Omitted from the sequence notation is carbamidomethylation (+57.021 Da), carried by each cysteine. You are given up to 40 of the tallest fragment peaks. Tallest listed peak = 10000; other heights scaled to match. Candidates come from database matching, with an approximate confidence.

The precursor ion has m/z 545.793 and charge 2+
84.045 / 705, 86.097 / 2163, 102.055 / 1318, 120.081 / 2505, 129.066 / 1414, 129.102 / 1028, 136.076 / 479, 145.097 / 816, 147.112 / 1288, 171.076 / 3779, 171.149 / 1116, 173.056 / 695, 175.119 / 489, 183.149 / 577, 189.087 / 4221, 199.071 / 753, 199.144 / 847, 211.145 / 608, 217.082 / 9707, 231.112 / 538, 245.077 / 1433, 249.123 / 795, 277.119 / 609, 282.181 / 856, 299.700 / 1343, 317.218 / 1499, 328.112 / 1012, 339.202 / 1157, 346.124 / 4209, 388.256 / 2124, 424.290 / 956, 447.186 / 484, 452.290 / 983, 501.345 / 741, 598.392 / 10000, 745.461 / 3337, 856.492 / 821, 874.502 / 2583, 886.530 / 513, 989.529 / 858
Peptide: TDEFPLAGLK, near certain, 99%
Elemental formula: C50H79N11O16 | Monoisotopic mass: 1089.5706 Da | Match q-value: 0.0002 | Precursor neutral mass: 1089.571 Da
Peaks accounted for: y1 = 147.112, y3 = 317.218, y4 = 388.256, y5 = 501.345, y6 = 598.392, y6²⁺ = 299.700, y7 = 745.461, y8 = 874.502, y9 = 989.529, b2 = 217.082, b3 = 346.124, y1-H2O = 129.102, y8-H2O = 856.492, b2-H2O = 199.071, b3-H2O = 328.112, a2 = 189.087, int(AG) = 129.066, int(PL-CO) = 183.149, int(PL) = 211.145, int(DE) = 245.077, int(EF-CO) = 249.123, int(EF) = 277.119, int(PLA) = 282.181, int(PLAG) = 339.202, int(PLAGL) = 452.290, immonium E-H2O = 84.045, immonium L/I = 86.097, immonium E = 102.055, immonium F = 120.081

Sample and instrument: enzyme=trypsin. The experiment used Q Exactive HF as its mass spectrometer.